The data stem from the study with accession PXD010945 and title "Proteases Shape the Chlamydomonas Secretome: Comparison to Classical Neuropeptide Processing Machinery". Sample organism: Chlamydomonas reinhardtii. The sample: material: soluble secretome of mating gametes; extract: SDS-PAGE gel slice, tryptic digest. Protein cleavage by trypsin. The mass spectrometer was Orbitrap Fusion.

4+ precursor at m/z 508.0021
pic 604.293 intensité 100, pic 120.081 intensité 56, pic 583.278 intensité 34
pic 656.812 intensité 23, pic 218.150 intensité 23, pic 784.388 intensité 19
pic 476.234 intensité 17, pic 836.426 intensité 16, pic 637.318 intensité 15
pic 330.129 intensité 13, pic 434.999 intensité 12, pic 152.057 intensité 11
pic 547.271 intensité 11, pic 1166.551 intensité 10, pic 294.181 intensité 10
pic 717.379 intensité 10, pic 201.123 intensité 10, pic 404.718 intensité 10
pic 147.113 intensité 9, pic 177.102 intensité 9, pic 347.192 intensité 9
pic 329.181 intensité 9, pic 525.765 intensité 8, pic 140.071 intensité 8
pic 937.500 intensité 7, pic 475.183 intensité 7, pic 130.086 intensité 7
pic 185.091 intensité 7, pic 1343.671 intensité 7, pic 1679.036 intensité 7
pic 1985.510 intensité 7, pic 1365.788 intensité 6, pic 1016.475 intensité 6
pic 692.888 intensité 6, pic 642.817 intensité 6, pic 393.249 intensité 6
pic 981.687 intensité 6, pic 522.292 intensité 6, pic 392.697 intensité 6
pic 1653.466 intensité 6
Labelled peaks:
147.113  y1
218.150  y2
347.192  y3
476.234  y4
547.271  y5
604.293  y6
717.379  y7
836.426  b7
525.765  b9^2
583.278  b10^2
656.812  b11^2
130.086  y1-17
201.123  y2-17
329.181  y3-18
330.129  int. VDD
120.081  immonium F
Likeliest peptide: NEHKEVVVDDFLGAEEAK, near certain
Modified residues: none
Elemental formula: C88H137N23O32
Mass error: -0.3 ppm
Share of listed intensity explained: 64%
Bonds covered: 10 of 17
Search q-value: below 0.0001
Species: Chlamydomonas reinhardtii
Observed mass: 2027.979 Da
Order taken from the database: N1-V7, V8-D9